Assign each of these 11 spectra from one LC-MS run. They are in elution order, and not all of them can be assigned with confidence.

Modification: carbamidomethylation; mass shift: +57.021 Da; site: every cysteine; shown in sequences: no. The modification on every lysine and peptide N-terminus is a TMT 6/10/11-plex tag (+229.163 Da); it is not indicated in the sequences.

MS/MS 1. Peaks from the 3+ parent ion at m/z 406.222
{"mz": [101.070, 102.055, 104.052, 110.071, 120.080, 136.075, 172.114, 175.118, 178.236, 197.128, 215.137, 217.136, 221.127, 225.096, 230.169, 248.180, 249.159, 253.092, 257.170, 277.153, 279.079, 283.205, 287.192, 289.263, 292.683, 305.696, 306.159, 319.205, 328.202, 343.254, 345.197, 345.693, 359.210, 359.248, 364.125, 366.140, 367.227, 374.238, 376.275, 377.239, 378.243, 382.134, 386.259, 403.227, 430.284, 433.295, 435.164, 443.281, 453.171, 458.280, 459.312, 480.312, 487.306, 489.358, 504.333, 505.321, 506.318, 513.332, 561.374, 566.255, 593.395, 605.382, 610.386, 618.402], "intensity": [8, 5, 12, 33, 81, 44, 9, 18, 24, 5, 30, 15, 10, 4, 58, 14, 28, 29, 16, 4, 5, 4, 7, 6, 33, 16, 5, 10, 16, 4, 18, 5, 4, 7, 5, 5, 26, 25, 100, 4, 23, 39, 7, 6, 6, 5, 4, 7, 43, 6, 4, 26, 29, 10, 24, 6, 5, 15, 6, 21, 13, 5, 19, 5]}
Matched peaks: nothing assigned
Proposed sequence: no reliable match

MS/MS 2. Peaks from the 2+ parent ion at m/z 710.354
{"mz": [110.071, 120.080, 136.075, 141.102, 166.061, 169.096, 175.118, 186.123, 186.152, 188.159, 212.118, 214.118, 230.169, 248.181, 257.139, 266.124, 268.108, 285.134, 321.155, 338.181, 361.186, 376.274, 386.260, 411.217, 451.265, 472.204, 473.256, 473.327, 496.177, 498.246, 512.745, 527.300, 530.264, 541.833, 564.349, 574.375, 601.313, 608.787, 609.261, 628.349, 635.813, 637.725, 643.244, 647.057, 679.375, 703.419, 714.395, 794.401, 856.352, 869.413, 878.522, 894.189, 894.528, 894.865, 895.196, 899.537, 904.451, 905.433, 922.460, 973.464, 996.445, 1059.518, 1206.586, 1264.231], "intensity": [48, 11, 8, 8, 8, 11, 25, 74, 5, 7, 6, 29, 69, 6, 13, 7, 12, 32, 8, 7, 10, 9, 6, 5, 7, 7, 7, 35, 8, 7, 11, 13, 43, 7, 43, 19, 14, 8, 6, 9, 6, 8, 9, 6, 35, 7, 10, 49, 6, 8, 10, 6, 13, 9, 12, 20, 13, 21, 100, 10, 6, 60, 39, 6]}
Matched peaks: nothing assigned
Proposed sequence: no confident match

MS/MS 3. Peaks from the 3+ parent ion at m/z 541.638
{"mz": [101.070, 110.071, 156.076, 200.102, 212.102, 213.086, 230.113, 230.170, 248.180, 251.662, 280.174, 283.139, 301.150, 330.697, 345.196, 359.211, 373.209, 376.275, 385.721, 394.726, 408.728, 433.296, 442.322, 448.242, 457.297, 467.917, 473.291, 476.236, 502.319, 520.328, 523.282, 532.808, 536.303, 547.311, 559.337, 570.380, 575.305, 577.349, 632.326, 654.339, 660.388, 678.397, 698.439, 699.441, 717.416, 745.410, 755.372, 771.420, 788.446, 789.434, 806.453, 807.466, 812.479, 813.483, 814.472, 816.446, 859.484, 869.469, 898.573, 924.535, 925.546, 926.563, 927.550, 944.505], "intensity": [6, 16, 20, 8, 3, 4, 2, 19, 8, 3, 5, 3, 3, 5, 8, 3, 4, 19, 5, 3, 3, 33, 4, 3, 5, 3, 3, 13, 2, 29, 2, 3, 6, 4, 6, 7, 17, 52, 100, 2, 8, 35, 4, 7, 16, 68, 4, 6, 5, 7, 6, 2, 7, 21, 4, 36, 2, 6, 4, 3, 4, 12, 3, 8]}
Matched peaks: [(101.070, "immonium Q"), (200.102, "int. AQ"), (212.102, "int. QT-H2O"), (230.113, "int. QT"), (230.170, "cleaved tag"), (251.662, "y3-H2O++"), (280.174, "y4-H2O++"), (283.139, "int. AQT-H2O"), (301.150, "int. AQT"), (330.697, "y5-H2O++"), (345.196, "b1"), (376.275, "y1"), (394.726, "y6-H2O++"), (433.296, "y2"), (448.242, "a2"), (476.236, "b2"), (502.319, "y3-H2O"), (520.328, "y3"), (547.311, "a3"), (559.337, "y4-H2O"), (575.305, "b3"), (577.349, "y4"), (632.326, "b4"), (660.388, "y5-H2O"), (678.397, "y5"), (717.416, "a5"), (745.410, "b5"), (788.446, "y6-H2O"), (789.434, "y6-NH3"), (806.453, "y6"), (816.446, "b6"), (859.484, "y7-H2O"), (944.505, "b7")]
Proposed sequence: DMVGIAQTGSGK as its M+1 isotope
Probability correct: 0.90
Bond coverage: 11 of 11

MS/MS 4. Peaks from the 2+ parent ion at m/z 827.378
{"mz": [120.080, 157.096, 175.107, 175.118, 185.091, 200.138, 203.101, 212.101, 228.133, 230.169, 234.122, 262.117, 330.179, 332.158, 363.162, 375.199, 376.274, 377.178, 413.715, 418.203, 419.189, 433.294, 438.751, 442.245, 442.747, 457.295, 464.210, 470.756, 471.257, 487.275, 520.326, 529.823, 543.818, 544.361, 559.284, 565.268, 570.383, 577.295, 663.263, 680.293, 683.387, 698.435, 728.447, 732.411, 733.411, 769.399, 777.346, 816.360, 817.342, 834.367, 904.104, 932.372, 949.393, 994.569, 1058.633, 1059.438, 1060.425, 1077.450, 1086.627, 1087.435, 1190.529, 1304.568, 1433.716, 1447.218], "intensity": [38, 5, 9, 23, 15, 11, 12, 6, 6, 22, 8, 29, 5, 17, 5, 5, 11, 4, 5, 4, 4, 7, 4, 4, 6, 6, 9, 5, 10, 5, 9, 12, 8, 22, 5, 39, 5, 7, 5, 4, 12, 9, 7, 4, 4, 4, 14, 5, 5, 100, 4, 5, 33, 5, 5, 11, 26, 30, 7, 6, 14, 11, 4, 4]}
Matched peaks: nothing assigned
Proposed sequence: not identified

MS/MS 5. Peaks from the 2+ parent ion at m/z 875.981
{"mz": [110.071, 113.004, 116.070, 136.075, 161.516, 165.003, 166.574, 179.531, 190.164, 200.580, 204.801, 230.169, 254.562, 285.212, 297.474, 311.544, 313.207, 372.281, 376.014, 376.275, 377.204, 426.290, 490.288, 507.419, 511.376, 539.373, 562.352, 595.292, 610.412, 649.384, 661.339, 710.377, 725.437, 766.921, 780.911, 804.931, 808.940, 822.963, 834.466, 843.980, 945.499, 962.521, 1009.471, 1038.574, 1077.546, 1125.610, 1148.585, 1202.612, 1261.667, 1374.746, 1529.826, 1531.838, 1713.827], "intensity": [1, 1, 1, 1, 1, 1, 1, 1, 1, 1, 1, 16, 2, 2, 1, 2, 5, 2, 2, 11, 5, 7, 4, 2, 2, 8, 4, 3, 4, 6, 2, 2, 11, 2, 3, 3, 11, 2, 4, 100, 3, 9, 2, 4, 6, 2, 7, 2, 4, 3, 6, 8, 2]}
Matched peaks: nothing assigned
Proposed sequence: not identified

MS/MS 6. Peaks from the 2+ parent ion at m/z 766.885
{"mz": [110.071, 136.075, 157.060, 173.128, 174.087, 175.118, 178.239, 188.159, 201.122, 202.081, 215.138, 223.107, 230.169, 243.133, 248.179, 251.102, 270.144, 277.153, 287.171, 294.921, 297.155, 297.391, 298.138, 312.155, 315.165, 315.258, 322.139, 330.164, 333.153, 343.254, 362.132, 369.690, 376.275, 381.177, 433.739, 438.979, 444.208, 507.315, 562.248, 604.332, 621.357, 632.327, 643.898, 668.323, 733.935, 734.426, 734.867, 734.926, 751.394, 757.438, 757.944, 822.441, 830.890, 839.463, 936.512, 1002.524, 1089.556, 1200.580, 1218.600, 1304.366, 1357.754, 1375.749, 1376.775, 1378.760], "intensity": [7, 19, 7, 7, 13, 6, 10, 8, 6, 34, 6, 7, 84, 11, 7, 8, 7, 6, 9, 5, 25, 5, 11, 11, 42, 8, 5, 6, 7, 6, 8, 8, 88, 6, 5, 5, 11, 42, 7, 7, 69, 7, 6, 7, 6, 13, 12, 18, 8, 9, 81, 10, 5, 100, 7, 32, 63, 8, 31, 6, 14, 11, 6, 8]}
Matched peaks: nothing assigned
Proposed sequence: unknown

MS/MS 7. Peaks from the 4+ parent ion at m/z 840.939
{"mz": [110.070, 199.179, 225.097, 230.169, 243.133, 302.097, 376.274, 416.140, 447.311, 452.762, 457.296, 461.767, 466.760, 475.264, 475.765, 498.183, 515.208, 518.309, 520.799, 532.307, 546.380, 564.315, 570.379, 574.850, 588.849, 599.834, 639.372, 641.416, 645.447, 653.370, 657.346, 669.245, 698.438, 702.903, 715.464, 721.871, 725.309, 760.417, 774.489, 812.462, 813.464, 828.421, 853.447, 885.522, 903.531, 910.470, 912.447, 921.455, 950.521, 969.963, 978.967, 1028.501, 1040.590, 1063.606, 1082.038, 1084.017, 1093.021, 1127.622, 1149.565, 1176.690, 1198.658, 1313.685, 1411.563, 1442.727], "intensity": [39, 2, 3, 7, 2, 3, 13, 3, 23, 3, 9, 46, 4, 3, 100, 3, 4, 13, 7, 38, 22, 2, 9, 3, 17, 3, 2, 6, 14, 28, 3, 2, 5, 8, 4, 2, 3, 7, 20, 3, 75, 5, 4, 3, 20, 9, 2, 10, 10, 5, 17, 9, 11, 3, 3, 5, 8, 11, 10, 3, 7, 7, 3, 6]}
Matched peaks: nothing assigned
Proposed sequence: no reliable match

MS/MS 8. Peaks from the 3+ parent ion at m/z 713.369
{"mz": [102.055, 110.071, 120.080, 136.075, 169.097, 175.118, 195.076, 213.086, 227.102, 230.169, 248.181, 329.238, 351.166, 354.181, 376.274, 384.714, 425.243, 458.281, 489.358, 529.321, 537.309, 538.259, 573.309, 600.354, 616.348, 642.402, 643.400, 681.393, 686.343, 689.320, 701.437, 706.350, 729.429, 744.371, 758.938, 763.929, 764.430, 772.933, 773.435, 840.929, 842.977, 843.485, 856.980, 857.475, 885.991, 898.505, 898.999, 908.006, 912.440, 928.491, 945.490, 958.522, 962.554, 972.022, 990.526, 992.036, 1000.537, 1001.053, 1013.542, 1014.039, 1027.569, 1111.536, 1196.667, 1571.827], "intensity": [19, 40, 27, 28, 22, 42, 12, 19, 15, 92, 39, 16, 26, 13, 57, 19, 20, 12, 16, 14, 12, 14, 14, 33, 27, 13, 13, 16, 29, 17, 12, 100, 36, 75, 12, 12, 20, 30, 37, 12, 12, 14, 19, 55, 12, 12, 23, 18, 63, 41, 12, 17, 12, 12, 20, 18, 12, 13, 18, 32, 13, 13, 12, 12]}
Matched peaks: [(102.055, "immonium E"), (175.118, "y1"), (230.169, "cleaved tag"), (573.309, "b3"), (686.343, "y6"), (744.371, "b5"), (912.440, "y8"), (928.491, "b7"), (1111.536, "y10")]
Proposed sequence: DDIGNIAVQAPEPDDLAR
Probability correct: 0.85
Could also be: something else, probability 0.15
Bond coverage: 7 of 17

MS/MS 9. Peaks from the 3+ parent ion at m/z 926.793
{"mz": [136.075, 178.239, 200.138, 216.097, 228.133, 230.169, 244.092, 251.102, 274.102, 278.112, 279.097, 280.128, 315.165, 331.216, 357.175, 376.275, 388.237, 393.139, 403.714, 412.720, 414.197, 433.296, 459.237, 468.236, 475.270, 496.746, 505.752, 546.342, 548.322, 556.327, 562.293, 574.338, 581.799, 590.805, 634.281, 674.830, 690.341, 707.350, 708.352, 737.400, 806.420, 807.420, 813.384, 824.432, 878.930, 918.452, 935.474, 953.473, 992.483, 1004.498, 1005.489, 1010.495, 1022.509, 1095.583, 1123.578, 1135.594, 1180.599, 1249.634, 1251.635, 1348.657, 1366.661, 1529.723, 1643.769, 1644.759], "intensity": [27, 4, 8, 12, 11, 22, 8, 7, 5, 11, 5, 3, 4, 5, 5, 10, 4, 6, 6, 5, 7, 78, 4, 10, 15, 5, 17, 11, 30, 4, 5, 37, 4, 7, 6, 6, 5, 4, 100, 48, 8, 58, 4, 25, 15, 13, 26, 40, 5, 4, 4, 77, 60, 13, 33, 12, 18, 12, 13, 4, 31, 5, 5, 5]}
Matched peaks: nothing assigned
Proposed sequence: no peptide assigned

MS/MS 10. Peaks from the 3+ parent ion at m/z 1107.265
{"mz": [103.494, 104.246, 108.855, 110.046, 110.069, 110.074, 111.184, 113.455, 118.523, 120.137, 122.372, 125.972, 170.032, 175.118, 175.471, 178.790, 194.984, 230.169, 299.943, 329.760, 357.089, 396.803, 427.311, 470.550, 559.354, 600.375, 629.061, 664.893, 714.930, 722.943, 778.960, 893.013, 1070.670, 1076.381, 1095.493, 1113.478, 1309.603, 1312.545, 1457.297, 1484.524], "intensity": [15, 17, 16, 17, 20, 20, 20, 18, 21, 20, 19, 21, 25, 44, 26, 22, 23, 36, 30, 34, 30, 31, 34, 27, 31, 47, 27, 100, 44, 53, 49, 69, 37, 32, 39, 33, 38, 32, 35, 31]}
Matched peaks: nothing assigned
Proposed sequence: not identified

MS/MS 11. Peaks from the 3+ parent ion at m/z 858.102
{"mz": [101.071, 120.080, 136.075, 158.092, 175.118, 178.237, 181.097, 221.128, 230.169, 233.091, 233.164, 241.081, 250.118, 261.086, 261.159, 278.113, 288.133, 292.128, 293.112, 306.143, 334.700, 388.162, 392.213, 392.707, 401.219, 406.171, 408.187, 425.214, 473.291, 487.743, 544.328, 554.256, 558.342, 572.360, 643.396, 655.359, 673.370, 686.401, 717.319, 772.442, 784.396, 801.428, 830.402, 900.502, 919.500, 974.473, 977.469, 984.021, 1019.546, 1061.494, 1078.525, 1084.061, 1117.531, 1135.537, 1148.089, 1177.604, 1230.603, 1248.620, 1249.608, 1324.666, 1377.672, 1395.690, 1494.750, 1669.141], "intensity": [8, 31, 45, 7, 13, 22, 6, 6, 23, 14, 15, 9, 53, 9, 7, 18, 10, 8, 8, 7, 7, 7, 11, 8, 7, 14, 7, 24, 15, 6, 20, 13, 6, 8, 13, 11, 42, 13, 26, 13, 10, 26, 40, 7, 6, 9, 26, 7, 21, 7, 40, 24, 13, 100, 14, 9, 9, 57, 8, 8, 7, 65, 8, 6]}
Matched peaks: nothing assigned
Proposed sequence: no confident match

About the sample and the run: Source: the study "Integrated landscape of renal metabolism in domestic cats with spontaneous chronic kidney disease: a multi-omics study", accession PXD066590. The sample comes from Felis catus. The study profiles metabolic reprogramming in the kidneys of domestic cats with spontaneous chronic kidney disease, comparing healthy controls, early-stage (IRIS 1/2) and late-stage (IRIS 3/4) CKD. Renal cortex and medulla proteomes were measured with TMT 6-plex multiplexing, with pooled reference channels in every set, alongside serum metabolomics and tissue RNA-seq. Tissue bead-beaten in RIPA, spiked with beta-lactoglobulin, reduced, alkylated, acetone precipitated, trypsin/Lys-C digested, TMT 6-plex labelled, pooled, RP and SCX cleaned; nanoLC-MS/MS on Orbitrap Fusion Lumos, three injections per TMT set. Recorded for this sample: material: kidney cortex. Enzymatic digestion was performed using trypsin. The instrument used was Orbitrap Fusion Lumos.